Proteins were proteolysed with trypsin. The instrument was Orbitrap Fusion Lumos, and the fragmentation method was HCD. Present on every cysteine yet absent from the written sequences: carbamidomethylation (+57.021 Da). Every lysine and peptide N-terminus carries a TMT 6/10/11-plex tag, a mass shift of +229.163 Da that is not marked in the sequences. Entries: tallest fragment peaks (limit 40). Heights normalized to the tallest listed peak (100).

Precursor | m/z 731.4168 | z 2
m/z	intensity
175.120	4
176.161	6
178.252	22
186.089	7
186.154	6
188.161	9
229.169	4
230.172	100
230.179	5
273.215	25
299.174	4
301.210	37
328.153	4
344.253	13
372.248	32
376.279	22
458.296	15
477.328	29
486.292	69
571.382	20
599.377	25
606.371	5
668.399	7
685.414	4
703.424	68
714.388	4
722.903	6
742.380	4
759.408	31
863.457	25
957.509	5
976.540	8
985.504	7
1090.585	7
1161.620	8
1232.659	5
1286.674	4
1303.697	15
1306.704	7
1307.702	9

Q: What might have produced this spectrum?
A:
#1 AANLCPETK - high, 99%

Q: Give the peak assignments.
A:
230.172: cleaved tag
486.292: b3
703.424: y4
301.210: b1
372.248: b2
759.408: b5
477.328: y2
863.457: y5
273.215: a1
599.377: b4
376.279: y1
571.382: a4
458.296: a3
344.253: a2
976.540: y6
1161.620: y8
186.089: internal AN
985.504: b7
1090.585: y7
722.903: prec-NH3²⁺
606.371: y3
957.509: a7
299.174: internal ANL
685.414: y4-H2O
328.153: internal PET
742.380: b5-NH3

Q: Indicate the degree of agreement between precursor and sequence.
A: The computed m/z is 731.4104; the error is therefore +8.7 ppm.

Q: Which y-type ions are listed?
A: y1, y2, y3, y4, y5, y6, y7 and y8.

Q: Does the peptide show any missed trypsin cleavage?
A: Zero missed sites.

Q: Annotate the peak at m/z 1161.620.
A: The m/z 1161.620 peak is y8, meaning the last 8 residues (ANLCPETK), charge 1+.